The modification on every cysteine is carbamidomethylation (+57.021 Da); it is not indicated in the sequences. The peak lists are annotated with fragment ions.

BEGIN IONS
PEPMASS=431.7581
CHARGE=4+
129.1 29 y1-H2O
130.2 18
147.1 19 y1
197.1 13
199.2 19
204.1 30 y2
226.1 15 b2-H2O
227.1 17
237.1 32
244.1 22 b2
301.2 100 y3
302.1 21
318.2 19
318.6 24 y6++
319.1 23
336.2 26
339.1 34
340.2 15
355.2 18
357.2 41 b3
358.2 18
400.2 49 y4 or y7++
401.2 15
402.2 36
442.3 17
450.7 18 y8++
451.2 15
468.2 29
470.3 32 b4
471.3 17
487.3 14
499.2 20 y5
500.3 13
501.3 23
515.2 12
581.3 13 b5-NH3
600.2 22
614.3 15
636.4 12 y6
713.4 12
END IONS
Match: DKLIQILTYHVVPGK - confident
Modified residues: none; Chemical formula: C81H134N20O21; Theoretical neutral mass: 1723.0032 Da; Backbone bonds with an ion: 9 of 14; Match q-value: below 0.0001; Source protein: Beta-Ig-H3/fasciclin (Tery_3372, Q10Z50); Measured neutral mass: 1723.003 Da; Residues whose order the peaks leave open: D1-K2, Q5-L7, T8-Y9

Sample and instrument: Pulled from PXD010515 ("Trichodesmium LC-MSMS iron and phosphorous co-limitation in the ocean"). The sample was prepared from Trichodesmium erythraeum IMS101. The sample: strain: IMS101. Proteins were proteolysed with trypsin. Data were collected on Orbitrap Fusion. Expect fragment mass errors of up to 0.5 m/z.